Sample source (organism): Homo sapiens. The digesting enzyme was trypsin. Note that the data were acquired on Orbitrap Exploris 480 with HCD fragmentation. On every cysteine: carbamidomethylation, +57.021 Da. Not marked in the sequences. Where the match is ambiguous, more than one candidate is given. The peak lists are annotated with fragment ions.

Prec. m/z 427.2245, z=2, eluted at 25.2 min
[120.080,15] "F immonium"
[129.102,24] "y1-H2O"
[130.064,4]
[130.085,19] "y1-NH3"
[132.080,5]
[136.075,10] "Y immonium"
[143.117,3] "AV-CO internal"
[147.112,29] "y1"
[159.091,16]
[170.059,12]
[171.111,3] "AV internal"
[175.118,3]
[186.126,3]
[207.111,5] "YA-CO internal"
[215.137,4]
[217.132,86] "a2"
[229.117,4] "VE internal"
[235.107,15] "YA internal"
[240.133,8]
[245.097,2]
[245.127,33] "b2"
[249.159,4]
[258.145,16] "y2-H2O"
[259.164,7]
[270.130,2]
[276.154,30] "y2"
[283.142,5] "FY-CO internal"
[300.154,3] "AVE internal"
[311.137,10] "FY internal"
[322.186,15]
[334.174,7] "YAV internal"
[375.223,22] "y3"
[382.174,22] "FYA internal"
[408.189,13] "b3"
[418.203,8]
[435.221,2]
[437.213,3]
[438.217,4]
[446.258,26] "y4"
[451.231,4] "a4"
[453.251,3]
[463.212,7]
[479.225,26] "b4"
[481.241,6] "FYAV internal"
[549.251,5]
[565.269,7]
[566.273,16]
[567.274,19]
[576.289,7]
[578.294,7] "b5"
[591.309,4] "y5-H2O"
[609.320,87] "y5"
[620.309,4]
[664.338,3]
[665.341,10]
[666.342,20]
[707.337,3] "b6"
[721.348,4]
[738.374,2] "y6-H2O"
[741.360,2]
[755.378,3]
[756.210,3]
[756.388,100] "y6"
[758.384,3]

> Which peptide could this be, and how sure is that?
PFYAVEK
Chance of being right: 99%
Could also be: none

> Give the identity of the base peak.
Ion: y6. m/z: 756.388. Corresponds to the last 6 residues (FYAVEK), charge 1+.